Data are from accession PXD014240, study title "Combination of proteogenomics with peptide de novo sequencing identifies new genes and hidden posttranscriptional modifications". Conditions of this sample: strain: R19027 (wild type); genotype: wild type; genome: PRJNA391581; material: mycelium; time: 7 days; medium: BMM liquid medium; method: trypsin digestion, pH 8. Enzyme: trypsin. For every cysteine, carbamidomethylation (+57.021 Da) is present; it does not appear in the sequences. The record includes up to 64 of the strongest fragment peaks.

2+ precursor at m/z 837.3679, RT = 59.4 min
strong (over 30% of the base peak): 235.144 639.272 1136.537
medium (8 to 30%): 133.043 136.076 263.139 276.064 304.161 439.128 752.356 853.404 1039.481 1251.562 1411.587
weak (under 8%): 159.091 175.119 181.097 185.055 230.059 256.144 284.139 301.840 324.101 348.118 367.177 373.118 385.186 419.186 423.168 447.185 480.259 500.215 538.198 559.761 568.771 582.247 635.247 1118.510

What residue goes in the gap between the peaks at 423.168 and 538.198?
Difference 115.030, in line with aspartate (D) (residue mass 115.027).

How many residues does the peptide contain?
The peptide has 13 residues.

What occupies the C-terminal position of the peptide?
Arginine, written R.

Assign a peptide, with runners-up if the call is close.
VYCDPWTIGYDER
Est. probability: 99%

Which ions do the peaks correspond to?
133.043 = immonium C(cam) | 136.076 = immonium Y | 159.091 = immonium W | 175.119 = y1 | 235.144 = a2 | 256.144 = internal PW-CO | 263.139 = b2 | 276.064 = internal CD | 284.139 = internal PW | 304.161 = y2 | 324.101 = internal YC | 367.177 = internal PWT-H2O | 373.118 = internal CDP | 385.186 = internal PWT | 419.186 = y3 | 423.168 = b3 | 439.128 = internal YCD | 500.215 = internal DPWT | 538.198 = b4 | 559.761 = y9-H2O(2+) | 568.771 = y9(2+) | 582.247 = y4 | 635.247 = b5 | 639.272 = y5 | 752.356 = y6 | 853.404 = y7 | 1039.481 = y8 | 1136.537 = y9 | 1251.562 = y10 | 1411.587 = y11

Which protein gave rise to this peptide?
Amine oxidase (SMACR_00731, A0A8S9A3S4), residues 137 to 149.